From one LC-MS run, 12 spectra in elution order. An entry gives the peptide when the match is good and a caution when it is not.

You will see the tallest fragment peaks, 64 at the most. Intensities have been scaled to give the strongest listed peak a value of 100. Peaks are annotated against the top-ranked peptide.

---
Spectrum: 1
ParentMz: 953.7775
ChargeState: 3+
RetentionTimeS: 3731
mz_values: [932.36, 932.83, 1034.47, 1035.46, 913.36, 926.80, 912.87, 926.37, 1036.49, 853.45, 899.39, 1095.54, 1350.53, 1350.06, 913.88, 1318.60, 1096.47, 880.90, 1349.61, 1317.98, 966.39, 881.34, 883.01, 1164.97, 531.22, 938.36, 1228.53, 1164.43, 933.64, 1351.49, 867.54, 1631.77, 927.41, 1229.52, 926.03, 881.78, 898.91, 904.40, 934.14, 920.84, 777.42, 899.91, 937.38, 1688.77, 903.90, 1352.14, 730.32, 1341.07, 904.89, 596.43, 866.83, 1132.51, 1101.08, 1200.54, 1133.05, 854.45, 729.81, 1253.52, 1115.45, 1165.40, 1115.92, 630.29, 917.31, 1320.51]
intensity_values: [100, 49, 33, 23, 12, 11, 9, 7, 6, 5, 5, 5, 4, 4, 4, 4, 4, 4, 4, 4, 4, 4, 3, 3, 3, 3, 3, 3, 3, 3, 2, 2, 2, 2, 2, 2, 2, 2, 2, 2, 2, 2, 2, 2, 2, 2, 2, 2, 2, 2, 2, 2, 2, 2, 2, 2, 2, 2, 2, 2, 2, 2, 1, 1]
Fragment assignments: y5+ at 531.22; y7+ +FV at 777.42; y9+ +PC[+57.0215] at 1034.47; y11+ +GH at 1228.53; b5+ at 853.45; b6+ +I at 966.39; b7+ +E at 1095.54; b14++ at 913.36; b18++ at 1164.43; b5+ M+1 at 854.45; y9+ M+1 at 1035.46; b7+ M+1 at 1096.47; y11+ M+1 at 1229.52
Leading candidate: [+304.2071]-SGFQEIETGM[+15.9949]TEGHPC[+57.0215]FVANNGR picked at isotope +1
Confidence: 0.95
Close rivals: nothing close

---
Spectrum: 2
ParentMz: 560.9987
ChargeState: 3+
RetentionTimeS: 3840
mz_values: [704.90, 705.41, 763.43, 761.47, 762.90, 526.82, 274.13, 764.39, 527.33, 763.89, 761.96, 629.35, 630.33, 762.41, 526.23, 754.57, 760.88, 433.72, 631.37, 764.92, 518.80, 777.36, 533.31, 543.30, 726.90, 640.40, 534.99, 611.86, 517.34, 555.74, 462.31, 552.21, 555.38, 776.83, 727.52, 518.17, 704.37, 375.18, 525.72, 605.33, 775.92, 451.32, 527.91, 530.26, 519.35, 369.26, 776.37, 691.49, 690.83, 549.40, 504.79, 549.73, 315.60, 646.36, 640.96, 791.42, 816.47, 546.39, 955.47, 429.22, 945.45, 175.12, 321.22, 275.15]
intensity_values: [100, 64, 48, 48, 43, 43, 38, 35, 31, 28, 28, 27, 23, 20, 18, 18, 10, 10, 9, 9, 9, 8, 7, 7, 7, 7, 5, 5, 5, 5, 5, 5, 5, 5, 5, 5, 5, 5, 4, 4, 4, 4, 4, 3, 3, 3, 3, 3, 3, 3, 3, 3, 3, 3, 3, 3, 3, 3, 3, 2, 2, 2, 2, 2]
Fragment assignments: y1+ +R at 175.12; y5+ at 533.31; y8++ +QVP at 429.22; b4+ at 629.35; a3+ at 530.26; y10++ or b8++ at 526.23
Leading candidate: [+304.2071]-GPVAPPQVPLSASR picked at isotope +1
Confidence: 0.30
Close rivals: something else (0.70)

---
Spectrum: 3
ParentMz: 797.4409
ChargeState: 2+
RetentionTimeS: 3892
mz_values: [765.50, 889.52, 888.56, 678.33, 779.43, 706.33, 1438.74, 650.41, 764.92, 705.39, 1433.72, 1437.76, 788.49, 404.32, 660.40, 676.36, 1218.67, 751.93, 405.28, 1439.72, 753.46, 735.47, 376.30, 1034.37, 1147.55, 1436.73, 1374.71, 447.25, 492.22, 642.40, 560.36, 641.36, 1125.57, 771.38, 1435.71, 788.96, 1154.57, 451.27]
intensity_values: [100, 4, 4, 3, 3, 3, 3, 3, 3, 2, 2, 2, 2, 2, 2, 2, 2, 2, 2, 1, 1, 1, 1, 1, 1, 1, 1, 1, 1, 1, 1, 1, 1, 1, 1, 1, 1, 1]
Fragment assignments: y7+ at 705.39; b6+ at 889.52; parent-H2O++ at 788.49
Leading candidate: [+304.2071]-AAIN[+0.9840]VDIAGAAM[+15.9949]R
Confidence: 0.15
Close rivals: [+304.2071]-AAINVDIAGAAM[+15.9949]R picked at isotope +1 (0.10); something else (0.75)

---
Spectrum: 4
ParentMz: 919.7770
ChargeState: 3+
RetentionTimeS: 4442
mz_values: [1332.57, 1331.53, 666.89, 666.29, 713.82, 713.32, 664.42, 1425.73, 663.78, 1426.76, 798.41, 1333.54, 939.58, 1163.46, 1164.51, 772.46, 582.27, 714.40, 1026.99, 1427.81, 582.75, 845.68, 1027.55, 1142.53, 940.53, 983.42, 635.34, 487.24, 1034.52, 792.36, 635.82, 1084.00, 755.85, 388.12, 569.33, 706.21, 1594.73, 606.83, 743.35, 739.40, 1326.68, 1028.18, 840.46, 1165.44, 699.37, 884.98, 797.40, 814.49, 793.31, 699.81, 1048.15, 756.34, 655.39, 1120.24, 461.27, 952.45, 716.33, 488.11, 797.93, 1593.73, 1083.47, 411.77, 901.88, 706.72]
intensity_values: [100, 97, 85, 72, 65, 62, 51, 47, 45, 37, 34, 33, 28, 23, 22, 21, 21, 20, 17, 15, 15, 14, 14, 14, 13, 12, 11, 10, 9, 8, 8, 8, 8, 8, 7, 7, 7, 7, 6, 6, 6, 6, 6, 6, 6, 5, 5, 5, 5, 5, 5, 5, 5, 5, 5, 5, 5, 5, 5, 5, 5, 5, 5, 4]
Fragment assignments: y6+ at 792.36; y7+ +C[+57.0215] at 952.45; y9+ +PN at 1163.46; y9++ at 582.27; y11+ +PA at 1331.53; y11++ at 666.29; y20++ at 1083.47; b4+ at 739.40; b5+ +T at 840.46; b6+ +V at 939.58; b10++ at 635.34; b11+ +G at 1326.68; b11++ at 663.78; b12+ +V at 1425.73; b12++ at 713.82; b14+ +PA at 1593.73; b14++ at 797.40; b17++ +PNC[+57.0215] at 983.42; b2-H2O+ at 487.24; y6+ M+1 at 793.31; b6+ M+1 at 940.53; y11+ M+1 at 1332.57; b12+ M+1 at 1426.76
Leading candidate: [+304.2071]-TVSFTVSEGGGVPAPNC[+57.0215]PEFDER picked at isotope +1
Confidence: 0.98
Close rivals: nothing close

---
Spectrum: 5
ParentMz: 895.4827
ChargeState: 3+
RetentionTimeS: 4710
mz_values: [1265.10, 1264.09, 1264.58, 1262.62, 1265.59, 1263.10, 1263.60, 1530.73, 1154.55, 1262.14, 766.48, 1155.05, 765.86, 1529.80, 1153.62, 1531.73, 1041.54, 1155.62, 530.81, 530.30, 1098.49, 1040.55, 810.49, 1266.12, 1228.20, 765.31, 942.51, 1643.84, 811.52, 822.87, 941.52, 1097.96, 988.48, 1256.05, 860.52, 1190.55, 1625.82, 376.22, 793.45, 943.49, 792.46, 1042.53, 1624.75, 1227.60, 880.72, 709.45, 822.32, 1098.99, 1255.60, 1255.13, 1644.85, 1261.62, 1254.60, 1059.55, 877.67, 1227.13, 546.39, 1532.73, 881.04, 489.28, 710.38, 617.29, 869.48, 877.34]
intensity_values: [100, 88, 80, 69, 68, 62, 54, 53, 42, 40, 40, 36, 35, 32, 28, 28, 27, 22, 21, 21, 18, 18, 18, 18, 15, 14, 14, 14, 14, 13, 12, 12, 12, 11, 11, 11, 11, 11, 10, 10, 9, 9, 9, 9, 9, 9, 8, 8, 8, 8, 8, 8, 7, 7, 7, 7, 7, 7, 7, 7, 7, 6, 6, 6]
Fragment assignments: y6+ at 1059.55; y6++ at 530.30; y10+ at 1529.80; y10++ at 765.86; y11++ +L at 822.32; y16++ at 1097.96; y17++ +L at 1154.55; b1+ +[+304.2071]-A at 376.22; b2+ +L at 489.28; b3+ +G at 546.39; b4+ +Y at 709.45; b5+ +T at 810.49; b6+ +M at 941.52; b7+ +V at 1040.55; b17++ at 1255.13; y6-H2O+ at 1041.54; y11-NH3+ at 1625.82; b5-H2O+ at 792.46; b8+ or b15++ at 1153.62; y6-H2O+ M+1 at 1042.53
Leading candidate: [+304.2071]-ALGYTMVLPEEDK[+304.2071]YSTTR picked at isotope +2
Confidence: 0.99
Close rivals: nothing close

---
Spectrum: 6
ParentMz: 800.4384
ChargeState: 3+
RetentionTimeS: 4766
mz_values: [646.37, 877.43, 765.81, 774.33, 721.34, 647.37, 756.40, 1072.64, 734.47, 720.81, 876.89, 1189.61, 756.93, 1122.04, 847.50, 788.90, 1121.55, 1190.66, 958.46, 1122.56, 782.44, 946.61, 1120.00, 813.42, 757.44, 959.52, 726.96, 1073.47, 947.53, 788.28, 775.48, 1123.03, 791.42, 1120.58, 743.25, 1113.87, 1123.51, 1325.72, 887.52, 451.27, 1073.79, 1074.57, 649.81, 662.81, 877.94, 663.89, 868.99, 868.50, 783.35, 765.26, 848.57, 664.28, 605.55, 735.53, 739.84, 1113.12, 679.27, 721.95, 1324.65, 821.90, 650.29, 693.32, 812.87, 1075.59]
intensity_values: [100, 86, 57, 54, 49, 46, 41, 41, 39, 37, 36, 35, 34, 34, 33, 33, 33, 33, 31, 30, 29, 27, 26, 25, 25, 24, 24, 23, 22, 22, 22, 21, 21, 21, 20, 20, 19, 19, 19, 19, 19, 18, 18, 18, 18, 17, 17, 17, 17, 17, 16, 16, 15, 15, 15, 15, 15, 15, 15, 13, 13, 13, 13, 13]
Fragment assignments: y5+ at 646.37; y6+ +Q at 774.33; y7+ +L at 887.52; y8+ +A at 958.46; y9+ +N at 1072.64; y10++ +H at 605.55; y11+ +D at 1324.65; y11++ at 662.81; y12++ +Q at 726.96; b4+ at 734.47; b5+ +L at 847.50; b6+ +V at 946.61; b8+ +QD at 1189.61; b10++ +HN at 721.34; b12++ +AL at 813.42; b13++ +Q at 877.43; b11++ or y6-H2O+ at 756.40; y5+ M+1 at 647.37; b4+ M+1 at 735.53; y6+ M+1 at 775.48; b5+ M+1 at 848.57; y8+ M+1 at 959.52; y9+ M+1 at 1073.47; b8+ M+1 at 1190.66
Leading candidate: [+304.2071]-LQGMLVQDHNALQPQFVR picked at isotope +1
Confidence: 0.99
Close rivals: nothing close

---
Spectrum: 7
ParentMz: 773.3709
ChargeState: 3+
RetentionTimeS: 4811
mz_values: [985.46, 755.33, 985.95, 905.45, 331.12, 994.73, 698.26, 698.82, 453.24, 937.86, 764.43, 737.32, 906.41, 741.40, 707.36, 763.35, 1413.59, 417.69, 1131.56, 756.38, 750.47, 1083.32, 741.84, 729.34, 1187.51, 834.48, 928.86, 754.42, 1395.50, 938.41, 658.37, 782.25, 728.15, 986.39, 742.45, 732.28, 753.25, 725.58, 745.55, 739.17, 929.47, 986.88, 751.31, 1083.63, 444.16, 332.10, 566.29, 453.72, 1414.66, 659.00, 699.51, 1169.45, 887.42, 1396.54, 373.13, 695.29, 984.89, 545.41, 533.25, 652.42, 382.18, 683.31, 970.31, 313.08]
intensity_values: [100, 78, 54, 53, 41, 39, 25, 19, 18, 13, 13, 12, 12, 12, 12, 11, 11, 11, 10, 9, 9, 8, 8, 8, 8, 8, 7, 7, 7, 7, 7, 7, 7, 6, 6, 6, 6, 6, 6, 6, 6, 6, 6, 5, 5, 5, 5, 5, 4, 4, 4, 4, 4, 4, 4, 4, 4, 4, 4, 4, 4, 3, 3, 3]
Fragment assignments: y4+ at 331.12; y5+ +L at 444.16; y6+ +T at 545.41; y11+ at 1187.51; y13+ +PE at 1413.59; b2+ +[+304.2071]-EV at 533.25; b4+ +TE at 763.35; b5+ +A at 834.48; b5++ at 417.69; b6+ +A at 905.45; b6++ at 453.24; b8+ +PE at 1131.56; b14++ at 937.86; b15++ +L at 994.73; y4-H2O+ at 313.08; y11-H2O+ at 1169.45; y13-H2O++ at 698.26; b14-H2O++ at 928.86; b15-H2O++ at 985.46; b6+ M+1 at 906.41; y13+ M+1 at 1414.66
Leading candidate: [+304.2071]-EVTEAAPEPDDEWTLPGGT
Confidence: 0.90
Close rivals: nothing close

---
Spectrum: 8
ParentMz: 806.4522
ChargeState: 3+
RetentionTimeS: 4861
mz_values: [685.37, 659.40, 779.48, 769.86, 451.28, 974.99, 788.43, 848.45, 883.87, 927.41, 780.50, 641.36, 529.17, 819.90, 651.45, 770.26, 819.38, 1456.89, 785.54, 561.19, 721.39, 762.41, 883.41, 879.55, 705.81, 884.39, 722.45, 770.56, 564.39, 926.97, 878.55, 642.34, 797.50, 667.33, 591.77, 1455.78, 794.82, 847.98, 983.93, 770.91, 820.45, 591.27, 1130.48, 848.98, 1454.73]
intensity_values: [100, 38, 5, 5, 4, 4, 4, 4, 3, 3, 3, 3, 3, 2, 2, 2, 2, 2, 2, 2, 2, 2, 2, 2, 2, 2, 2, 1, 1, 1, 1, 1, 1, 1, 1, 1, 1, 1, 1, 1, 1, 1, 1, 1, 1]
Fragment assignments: y1+ +K[+304.2071] at 451.28; y3+ +SL at 651.45; y5+ +GA at 779.48; b8++ at 641.36; b10++ +EE at 770.26; b11++ +V at 819.90; b12++ +G at 848.45; b13++ +A at 883.87; b14++ +S at 927.41; b15-H2O++ at 974.99; y5+ M+1 at 780.50
Leading candidate: [+304.2071]-R[+0.9840]TVYELDVEEVGASLK[+304.2071]
Confidence: 0.55
Close rivals: something else (0.45)

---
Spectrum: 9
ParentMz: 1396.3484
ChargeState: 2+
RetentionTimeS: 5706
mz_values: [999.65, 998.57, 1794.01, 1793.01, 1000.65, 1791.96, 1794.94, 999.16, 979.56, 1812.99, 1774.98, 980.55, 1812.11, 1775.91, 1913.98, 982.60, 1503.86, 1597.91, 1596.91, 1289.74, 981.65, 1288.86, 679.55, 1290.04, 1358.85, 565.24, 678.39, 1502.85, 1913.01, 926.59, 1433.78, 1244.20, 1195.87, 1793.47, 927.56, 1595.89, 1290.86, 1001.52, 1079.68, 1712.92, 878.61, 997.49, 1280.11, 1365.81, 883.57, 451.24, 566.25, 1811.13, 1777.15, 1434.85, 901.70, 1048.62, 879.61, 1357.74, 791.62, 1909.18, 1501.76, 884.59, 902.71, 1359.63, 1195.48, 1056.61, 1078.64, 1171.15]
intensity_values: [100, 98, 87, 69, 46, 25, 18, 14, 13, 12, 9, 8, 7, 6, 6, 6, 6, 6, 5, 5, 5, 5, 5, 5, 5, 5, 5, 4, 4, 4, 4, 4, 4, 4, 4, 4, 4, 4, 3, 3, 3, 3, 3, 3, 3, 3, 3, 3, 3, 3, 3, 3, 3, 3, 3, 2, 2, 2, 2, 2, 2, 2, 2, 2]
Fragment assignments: y1+ +K[+304.2071] at 451.24; y2+ +N at 565.24; y3+ +I at 678.39; y4+ +L at 791.62; y5+ +S at 878.61; y6+ +T at 979.56; y9+ +PLV at 1288.86; y12+ +YGS at 1595.89; y14+ +PV at 1791.96; b5+ at 883.57; b6+ +D at 998.57; b11+ at 1501.76; b14+ +PLV at 1811.13; y10-NH3+ at 1358.85; y14-NH3+ at 1774.98; b14-H2O+ at 1793.01; b14-NH3+ at 1794.01; y9+ M+1 at 1289.74; y14-NH3+ M+1 at 1775.91; b14-NH3+ M+1 at 1794.94
Leading candidate: [+304.2071]-RPVIIDPVYGSPLVTSLINK[+304.2071] picked at isotope +2
Confidence: 0.98
Close rivals: nothing close

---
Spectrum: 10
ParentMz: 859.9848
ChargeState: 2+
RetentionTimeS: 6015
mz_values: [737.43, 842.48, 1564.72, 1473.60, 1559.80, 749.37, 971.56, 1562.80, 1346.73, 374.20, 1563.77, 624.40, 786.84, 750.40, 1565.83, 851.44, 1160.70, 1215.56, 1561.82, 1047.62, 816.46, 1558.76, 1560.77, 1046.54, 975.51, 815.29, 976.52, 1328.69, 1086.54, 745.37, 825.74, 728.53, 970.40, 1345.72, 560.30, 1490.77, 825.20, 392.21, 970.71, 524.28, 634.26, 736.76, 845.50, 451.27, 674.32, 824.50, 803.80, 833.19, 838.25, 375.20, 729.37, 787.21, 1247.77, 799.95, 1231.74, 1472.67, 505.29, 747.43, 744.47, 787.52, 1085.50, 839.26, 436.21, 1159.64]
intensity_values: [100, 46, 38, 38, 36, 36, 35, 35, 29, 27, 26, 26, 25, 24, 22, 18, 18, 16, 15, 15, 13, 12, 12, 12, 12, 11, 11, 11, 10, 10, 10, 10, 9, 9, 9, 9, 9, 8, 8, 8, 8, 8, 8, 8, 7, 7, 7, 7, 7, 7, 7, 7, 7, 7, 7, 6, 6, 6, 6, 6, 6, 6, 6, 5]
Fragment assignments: y4+ at 374.20; y6+ +AD at 560.30; y8+ +AI at 744.47; y10+ +LI at 970.40; y11+ +D at 1085.50; b1+ +[+304.2071]-S at 392.21; b2+ +I at 505.29; b3+ +E at 634.26; b4+ +D at 749.37; b6+ +LI at 975.51; b7+ +A at 1046.54; b8+ +I at 1159.64; b10+ +AD at 1345.72; b5-NH3+ at 845.50; y4+ M+1 at 375.20
Leading candidate: [+304.2071]-SIEDLIAIADAAGR
Confidence: 0.85
Close rivals: something else (0.15)

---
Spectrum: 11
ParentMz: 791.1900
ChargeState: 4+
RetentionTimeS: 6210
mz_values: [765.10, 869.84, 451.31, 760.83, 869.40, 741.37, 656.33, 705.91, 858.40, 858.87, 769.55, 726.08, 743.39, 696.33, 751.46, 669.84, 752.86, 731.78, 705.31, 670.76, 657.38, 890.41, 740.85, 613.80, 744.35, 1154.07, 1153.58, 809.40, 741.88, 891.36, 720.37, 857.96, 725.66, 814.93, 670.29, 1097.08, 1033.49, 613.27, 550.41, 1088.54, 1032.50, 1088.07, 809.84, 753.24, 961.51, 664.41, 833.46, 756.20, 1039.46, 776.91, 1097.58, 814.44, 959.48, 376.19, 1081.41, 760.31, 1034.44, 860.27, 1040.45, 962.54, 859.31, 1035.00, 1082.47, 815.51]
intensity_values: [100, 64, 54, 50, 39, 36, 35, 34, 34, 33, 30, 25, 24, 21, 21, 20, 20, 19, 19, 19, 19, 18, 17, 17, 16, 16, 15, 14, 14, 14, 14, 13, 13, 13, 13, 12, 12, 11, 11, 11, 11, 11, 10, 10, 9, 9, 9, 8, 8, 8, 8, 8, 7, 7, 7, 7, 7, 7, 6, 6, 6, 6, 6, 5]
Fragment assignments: no ion series assigned
Leading candidate: unidentified

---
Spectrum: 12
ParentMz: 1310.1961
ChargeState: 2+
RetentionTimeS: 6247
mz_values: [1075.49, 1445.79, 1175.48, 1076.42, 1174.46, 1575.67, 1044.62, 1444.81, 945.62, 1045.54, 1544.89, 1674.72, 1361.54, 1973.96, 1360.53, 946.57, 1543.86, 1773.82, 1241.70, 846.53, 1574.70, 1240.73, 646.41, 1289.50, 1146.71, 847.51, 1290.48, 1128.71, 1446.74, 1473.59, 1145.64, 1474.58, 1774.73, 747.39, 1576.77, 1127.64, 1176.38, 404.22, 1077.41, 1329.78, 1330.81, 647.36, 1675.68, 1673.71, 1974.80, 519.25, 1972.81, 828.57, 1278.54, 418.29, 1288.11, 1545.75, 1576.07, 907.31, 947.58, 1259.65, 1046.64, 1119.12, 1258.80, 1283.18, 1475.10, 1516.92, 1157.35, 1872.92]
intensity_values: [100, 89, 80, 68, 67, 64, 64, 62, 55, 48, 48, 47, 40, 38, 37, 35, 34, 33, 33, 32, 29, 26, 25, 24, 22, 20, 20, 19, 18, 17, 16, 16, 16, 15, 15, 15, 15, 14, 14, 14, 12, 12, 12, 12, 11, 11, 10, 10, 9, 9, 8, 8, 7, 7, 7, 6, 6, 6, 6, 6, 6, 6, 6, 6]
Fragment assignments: y4+ at 404.22; y5+ +D at 519.25; y9+ at 907.31; y11+ +PA at 1075.49; y12+ +V at 1174.46; y13+ +D at 1289.50; y14+ +A at 1360.53; y15+ +L at 1473.59; y16+ +T at 1574.70; y17+ +V at 1673.71; y20+ +TVV at 1972.81; b1+ +[+304.2071]-L at 418.29; b3+ +LD at 646.41; b4+ +T at 747.39; b5+ +V at 846.53; b6+ +V at 945.62; b7+ +V at 1044.62; b8+ +T at 1145.64; b9+ +L at 1258.80; b10+ +A at 1329.78; b11+ +D at 1444.81; b12+ +V at 1543.86; y12-NH3+ at 1157.35; b8-H2O+ at 1127.64; b9-H2O+ at 1240.73; b5-H2O+ or y17-H2O++ at 828.57; b3+ M+1 at 647.36; b5+ M+1 at 847.51; b6+ M+1 at 946.57; b7+ M+1 at 1045.54; y11+ M+1 at 1076.42; y13+ M+1 at 1290.48; b10+ M+1 at 1330.81; y15+ M+1 at 1474.58
Leading candidate: [+304.2071]-LLDTVVVTLADVPAGESDDGTAR picked at isotope +1
Confidence: 0.99
Close rivals: nothing close

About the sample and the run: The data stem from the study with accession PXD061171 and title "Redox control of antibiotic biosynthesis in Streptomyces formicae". Sample source (organism): Streptomyces formicae. Experimental condition: material: whole-cell biomass; medium: SFM agar; time: 5 days growth. The proteins were cleaved with trypsin. Fragmentation by CID; spectra measured on Orbitrap Eclipse. The fragment scans are low resolution (about ±0.5 m/z).